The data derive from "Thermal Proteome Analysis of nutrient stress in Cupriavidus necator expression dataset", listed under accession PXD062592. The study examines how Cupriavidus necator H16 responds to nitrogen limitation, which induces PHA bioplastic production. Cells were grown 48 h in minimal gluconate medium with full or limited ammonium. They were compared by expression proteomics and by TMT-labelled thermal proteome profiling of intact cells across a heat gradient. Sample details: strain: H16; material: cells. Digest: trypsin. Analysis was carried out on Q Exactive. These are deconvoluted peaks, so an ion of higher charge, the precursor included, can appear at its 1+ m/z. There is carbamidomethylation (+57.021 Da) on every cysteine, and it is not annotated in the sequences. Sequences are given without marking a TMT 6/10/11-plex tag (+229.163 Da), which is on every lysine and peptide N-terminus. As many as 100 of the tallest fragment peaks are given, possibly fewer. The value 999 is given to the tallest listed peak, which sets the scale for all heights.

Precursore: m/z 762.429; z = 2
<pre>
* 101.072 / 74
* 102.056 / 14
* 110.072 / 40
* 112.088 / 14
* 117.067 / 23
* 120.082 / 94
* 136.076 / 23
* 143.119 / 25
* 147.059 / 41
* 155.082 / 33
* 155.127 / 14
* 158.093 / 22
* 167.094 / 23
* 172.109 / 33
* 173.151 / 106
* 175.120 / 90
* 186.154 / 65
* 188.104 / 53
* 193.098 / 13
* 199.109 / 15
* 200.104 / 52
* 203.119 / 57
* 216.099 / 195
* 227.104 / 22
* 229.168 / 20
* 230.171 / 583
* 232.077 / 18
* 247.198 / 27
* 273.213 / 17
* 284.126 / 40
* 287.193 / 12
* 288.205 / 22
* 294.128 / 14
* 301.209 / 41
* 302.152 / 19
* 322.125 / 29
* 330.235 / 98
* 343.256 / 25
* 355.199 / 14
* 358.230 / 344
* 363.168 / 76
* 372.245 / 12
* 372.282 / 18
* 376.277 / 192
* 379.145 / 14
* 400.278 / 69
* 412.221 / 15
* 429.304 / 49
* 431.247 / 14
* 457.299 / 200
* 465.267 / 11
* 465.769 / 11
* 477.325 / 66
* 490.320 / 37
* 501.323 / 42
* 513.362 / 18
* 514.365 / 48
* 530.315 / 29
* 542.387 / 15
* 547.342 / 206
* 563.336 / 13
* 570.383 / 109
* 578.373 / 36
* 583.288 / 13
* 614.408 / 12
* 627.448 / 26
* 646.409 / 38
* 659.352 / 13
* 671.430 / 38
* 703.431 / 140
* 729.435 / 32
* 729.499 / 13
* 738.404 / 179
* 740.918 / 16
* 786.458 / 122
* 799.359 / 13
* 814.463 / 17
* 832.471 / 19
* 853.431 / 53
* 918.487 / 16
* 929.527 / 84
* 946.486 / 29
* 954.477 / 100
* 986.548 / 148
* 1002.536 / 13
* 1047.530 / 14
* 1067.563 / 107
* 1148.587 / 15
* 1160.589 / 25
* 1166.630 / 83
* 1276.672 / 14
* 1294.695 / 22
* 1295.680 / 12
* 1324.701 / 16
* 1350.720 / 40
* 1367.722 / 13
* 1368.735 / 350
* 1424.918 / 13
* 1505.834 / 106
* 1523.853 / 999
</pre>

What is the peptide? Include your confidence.
1. QVLTDCTTK: confident, 99%

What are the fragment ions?
376.277 y1, 477.325 y2, 578.373 y3, 738.404 y4, 853.431 y5, 954.477 y6, 1067.563 y7, 1166.630 y8, 358.230 b1, 457.299 b2, 570.383 b3, 671.430 b4, 786.458 b5, 946.486 b6, 1047.530 b7, 1148.587 b8, 330.235 a1, 429.304 a2, 542.387 a3, 1523.853 prec, 101.072 Imm-Q, 230.171 tag ion

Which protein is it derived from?
ABC-type transporter, ATPase component: PAAT family (H16_A0475, Q0KEE6), residues 15 to 23.

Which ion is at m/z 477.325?
m/z: 477.325 | Ion: y2 | Description: the last 2 residues (TK), charge 1+

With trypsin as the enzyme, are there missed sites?
Count: 0.

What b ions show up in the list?
b1, b2, b3, b4, b5, b6, b7 and b8.